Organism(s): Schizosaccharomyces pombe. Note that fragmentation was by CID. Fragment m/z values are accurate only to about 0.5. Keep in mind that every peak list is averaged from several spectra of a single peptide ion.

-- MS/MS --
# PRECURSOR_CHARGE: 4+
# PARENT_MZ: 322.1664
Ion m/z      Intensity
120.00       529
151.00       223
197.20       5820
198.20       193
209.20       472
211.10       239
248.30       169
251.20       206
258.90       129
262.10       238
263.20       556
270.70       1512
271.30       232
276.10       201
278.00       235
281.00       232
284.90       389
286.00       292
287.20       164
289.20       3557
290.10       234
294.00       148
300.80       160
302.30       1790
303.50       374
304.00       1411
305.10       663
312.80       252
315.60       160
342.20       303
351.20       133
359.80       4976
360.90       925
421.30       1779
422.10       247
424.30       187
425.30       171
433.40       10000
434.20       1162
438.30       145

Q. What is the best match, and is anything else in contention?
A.
- AHLVFDYHQR (confidence 0.98)

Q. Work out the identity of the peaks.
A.
302.30 y4++
359.80 y5++
433.40 y6++
289.20 y6+++
209.20 b2+
421.30 b4+
284.90 b5++
422.10 b4+ isotope

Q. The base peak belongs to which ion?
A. The signal at m/z 433.40 corresponds to y6++, namely the last 6 residues (FDYHQR), charge 2+.